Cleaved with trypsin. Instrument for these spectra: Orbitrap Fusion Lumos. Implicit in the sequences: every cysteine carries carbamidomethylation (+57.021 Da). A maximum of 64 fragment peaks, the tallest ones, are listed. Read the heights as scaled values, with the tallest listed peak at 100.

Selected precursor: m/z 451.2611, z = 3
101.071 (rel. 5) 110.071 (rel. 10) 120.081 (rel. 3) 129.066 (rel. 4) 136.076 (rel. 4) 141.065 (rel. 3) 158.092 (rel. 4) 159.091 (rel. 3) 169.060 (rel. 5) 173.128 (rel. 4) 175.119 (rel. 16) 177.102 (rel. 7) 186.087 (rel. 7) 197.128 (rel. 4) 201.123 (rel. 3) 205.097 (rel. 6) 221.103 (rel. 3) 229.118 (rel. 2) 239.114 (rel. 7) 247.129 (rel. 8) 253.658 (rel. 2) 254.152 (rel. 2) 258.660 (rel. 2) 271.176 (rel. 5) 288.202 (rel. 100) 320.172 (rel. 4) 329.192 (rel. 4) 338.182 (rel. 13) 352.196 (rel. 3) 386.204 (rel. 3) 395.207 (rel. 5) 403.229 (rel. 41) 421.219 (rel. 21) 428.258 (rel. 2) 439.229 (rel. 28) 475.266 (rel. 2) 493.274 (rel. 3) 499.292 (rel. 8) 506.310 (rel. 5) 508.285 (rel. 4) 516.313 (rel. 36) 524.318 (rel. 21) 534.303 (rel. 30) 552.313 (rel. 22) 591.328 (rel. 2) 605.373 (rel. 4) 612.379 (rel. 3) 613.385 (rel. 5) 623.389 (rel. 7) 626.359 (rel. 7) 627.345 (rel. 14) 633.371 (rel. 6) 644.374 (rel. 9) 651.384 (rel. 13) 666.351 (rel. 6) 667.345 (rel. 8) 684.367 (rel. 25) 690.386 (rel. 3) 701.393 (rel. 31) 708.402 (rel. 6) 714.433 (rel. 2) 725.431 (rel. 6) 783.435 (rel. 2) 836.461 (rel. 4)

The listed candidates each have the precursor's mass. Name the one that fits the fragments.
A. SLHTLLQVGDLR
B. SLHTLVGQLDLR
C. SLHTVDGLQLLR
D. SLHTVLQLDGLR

B - SLHTLVGQLDLR. The b and y ion matches total 7 for A, 14 for B, 5 for C and 7 for D.

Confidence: very strong, 99%
What each peak is: y1 = 175.119 | y2 = 288.202 | y3 = 403.229 | y4 = 516.313 | y4 2+ = 258.660 | y5 = 644.374 | y6 = 701.393 | b2 = 201.123 | b3 = 338.182 | b4 = 439.229 | b5 = 552.313 | b6 = 651.384 | b7 = 708.402 | b8 = 836.461 | y1-NH3 = 158.092 | y2-NH3 = 271.176 | y3-NH3 = 386.204 | y5-H2O = 626.359 | y5-NH3 = 627.345 | y6-NH3 = 684.367 | y7-NH3 = 783.435 | b3-H2O = 320.172 | b4-H2O = 421.219 | b5-H2O = 534.303 | b6-H2O = 633.371 | b7-H2O = 690.386 | a2 = 173.128 | a5 = 524.318 | a6 = 623.389 | int GQ = 186.087 | int HT-H2O = 221.103 | int LD = 229.118 | int HT = 239.114 | int LHT = 352.196 | imm(Q) = 101.071 | imm(H) = 110.071